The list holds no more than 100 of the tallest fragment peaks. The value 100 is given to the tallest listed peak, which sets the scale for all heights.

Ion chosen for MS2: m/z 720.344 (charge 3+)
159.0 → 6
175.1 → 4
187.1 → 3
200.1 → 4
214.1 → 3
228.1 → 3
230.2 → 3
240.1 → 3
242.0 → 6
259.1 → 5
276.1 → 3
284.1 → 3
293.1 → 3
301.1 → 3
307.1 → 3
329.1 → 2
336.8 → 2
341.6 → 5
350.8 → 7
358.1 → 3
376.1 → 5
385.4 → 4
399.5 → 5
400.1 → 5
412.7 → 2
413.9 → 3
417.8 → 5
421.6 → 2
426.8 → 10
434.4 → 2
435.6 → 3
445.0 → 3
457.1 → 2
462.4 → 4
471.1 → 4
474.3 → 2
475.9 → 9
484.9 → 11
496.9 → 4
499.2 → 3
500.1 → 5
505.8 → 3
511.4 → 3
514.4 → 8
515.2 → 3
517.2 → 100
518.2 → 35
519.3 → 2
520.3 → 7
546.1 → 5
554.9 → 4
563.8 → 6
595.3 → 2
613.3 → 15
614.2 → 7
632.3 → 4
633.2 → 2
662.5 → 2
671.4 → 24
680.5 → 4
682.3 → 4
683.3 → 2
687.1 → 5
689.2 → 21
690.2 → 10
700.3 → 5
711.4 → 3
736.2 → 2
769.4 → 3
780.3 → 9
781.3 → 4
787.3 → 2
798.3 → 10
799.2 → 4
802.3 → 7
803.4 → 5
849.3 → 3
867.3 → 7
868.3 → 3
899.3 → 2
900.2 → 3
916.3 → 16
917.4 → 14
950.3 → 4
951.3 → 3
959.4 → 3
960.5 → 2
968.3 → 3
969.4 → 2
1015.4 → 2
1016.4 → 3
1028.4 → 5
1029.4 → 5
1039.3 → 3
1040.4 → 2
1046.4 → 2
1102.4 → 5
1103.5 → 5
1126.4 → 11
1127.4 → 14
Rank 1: (+229.16)-QS(+79.97)SVSSTASVNLGDPGSTR, favoured, 80%; or (+229.16)-QSS(+79.97)VSSTASVNLGDPGSTR, outside chance, 20%
The site of the modification is ambiguous.
Protein: Erbin (ERBIN, Q96RT1); Species: Homo sapiens; Precursor neutral mass: 2158.010 Da
Fragment ions under the best match: 175.1 = y1 +R | 276.1 = y2 +T | 517.2 = y5 +PGS | 632.3 = y6 +D | 689.2 = y7 +G | 802.3 = y8 +L | 916.3 = y9 +N | 1015.4 = y10 +V | 1102.4 = y11 +S | 358.1 = b1 +(+229.16)-Q | 711.4 = b4 +S(+79.97)SV | 798.3 = b5 +S | 514.4 = b3-H3PO4 | 613.3 = b4-H3PO4 | 700.3 = b5-H3PO4 | 780.3 = b5-H2O | 867.3 = b6-H2O | 968.3 = b7-H2O | 959.4 = b8-H3PO4 | 1126.4 = b9-H2O | 1127.4 = b9-NH3 | 515.2 = b3-H3PO4 isotope | 518.2 = y5 isotope | 633.2 = y6 isotope | 690.2 = y7 isotope | 799.2 = b5 isotope | 960.5 = b8-H3PO4 isotope

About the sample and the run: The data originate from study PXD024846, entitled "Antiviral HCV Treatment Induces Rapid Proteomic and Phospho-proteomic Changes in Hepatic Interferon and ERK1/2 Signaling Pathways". Species: Homo sapiens. Sample conditions: material: liver biopsy; clinical group: chronic hepatitis C virus infection; treatment: before and after direct-acting antiviral therapy mixed in TMT plex. Acquired on Orbitrap Fusion. Fragment masses are of low resolution, good to about 0.5 m/z.